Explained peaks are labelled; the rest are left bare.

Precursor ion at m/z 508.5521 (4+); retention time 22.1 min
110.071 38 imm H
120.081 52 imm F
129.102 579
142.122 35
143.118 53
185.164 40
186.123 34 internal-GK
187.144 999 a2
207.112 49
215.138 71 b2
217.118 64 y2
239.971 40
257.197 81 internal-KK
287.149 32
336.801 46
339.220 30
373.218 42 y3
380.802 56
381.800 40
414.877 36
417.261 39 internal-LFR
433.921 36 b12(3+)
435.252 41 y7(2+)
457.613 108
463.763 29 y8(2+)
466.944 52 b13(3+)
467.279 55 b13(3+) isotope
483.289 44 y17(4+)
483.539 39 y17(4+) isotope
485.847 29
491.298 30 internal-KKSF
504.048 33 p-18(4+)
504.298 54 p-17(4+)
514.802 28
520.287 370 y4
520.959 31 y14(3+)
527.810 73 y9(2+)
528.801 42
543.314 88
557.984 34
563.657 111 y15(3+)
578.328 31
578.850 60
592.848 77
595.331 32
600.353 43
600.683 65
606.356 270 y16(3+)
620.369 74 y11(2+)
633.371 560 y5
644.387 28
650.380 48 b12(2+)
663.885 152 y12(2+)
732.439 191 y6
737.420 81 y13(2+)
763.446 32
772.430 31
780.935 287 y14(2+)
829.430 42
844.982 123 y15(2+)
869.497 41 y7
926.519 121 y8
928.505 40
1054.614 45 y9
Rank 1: TIKKSFSGKKGHVLFRPT [0.99]
Modifications: none | Chemical formula: C94H155N27O23 | Matched intensity: 70% | Backbone bonds with an ion: 15 of 17 | Stretches of unproven order: G8-K9, P17-T18

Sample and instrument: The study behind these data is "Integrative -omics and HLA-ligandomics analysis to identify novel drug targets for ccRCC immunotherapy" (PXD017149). Taxonomy: Homo sapiens. Sample conditions: material: tumor tissue; clinical group: clear cell renal cell carcinoma; extract: HLA class II peptides (Tü39 and L243 immunoprecipitation). Data were acquired on peptides that had not been treated with a protease. MS/MS on LTQ Orbitrap, fragmentation by HCD.